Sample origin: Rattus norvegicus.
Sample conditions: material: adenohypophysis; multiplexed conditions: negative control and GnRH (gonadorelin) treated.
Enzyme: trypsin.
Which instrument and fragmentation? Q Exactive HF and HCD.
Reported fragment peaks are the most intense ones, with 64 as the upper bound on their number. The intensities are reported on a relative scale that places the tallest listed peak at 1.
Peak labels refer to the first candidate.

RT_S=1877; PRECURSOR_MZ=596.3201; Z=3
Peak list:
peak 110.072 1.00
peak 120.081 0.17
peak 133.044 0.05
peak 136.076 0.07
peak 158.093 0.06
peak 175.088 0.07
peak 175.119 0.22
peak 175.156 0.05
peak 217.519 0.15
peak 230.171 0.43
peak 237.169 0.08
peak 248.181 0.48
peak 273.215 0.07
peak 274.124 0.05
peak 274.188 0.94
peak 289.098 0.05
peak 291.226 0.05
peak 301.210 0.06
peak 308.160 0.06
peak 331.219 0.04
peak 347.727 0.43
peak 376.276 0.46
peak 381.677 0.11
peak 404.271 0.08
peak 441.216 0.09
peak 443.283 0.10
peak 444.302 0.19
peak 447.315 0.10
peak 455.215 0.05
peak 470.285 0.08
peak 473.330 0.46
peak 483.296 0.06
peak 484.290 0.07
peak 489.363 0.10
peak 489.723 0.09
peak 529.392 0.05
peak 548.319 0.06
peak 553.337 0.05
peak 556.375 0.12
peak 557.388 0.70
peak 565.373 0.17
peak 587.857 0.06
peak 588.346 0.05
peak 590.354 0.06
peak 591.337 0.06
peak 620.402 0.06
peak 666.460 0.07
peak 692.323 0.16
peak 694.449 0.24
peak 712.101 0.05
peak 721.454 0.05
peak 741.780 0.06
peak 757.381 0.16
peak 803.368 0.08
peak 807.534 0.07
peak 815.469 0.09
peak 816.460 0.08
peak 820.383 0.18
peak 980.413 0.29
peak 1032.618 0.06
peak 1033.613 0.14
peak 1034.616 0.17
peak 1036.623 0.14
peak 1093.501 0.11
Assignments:
175.119: y(1)
274.188: y(2)
692.323: y(6)
820.383: y(7)
980.413: y(8)
1093.501: y(9)
331.219: b(1)
444.302: b(2)
557.388: b(3)
694.449: b(4)
347.727: b(4)^2
807.534: b(5)
404.271: b(5)^2
484.290: b(6)^2
548.319: b(7)^2
757.381: b(11)^2
158.093: y(1)-NH3
529.392: a(3)
274.124: LC[Carbamidomethyl] internal
289.098: C[Carbamidomethyl]Q internal
110.072: immonium H
133.044: immonium C(cam)
230.171: whole tag
Proposed peptide: [TMT6plex]-TLLHLC[Carbamidomethyl]QSSEDVR 0.99
Modifications: a TMT 6/10/11-plex tag on the N-terminus and carbamidomethylation on C6
Elemental formula: C72[13C]4H128N21[15N]O25S
Precursor error: +7.7 ppm
Matched intensity: 55%
Cleavages seen: 9 of 12
Protein match: Pentatricopeptide repeat-containing protein 2, mitochondrial (Ptcd2, A0A8I5ZPV5)
Position in protein: 90-102
Taxon: Rattus norvegicus